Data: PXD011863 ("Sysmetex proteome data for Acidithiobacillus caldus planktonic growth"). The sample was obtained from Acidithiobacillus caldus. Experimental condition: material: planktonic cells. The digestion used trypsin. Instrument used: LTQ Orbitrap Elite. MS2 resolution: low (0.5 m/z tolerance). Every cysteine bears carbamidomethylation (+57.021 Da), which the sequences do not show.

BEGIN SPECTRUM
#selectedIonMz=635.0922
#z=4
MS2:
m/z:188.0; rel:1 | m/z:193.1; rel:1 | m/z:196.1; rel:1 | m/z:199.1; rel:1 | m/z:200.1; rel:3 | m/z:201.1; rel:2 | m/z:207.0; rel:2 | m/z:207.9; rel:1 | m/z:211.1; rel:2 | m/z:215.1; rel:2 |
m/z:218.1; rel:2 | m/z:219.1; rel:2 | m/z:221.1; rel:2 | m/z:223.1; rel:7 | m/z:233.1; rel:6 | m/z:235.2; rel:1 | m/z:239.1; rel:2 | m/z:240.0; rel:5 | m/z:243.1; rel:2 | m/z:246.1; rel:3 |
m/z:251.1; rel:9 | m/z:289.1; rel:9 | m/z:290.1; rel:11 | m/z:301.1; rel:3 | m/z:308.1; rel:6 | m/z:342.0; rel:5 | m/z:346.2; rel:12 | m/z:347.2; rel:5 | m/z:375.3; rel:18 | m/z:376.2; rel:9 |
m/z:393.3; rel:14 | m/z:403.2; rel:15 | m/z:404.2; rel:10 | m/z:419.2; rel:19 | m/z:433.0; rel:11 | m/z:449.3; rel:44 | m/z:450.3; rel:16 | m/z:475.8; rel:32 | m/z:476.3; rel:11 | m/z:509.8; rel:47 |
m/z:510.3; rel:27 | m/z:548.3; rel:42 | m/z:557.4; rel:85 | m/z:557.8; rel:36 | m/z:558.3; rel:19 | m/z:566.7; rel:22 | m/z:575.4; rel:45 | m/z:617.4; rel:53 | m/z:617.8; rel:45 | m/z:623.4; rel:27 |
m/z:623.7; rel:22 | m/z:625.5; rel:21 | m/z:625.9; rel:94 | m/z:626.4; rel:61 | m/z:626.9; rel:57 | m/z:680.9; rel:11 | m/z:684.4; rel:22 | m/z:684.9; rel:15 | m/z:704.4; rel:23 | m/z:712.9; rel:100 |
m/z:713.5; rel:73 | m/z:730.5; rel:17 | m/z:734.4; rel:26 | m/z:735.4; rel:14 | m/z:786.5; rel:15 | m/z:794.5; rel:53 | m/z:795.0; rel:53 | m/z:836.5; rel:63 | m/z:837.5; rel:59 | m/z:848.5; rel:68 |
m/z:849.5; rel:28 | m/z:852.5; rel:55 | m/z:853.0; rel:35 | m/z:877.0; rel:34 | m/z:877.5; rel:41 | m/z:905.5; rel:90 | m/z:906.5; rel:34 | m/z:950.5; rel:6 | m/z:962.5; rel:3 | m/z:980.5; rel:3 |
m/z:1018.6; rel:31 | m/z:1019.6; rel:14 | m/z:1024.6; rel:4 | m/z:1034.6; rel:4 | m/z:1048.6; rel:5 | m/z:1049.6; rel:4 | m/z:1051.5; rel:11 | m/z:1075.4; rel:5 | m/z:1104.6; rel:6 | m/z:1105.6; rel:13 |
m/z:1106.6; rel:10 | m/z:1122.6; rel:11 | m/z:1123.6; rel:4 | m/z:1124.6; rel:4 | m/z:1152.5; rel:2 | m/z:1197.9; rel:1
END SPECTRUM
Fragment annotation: 246.1 y2 +AR, 375.3 y3 +E, 575.4 y5 +SL, 393.3 y7^2 +PL, 712.9 y14^2, 794.5 y15^2 +Y, 419.2 b8^2, 950.5 b9 +L, 557.4 b10^2 +Y, 877.0 b17^2, 617.4 b18^3 +P, 1152.5 b11-H2O, 475.8 b9^2 or y14^3, 684.4 y13^2 or b20^3
Suggested sequence: REGQVPAVLYGDGKPANPLSLEAR
Match confidence: 98%
Not ruled out: -
Molecular formula: C111H181N33O35 | Precursor mass error: -0.0 ppm | Share of listed intensity explained: 23% | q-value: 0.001 | Protein match: Large ribosomal subunit protein bL25 (rplY, A0A1E7YQ68) | Measured neutral mass: 2536.340 Da | Stretches of unproven order: R1-V8, G11-N17, S20-L21, A23-R24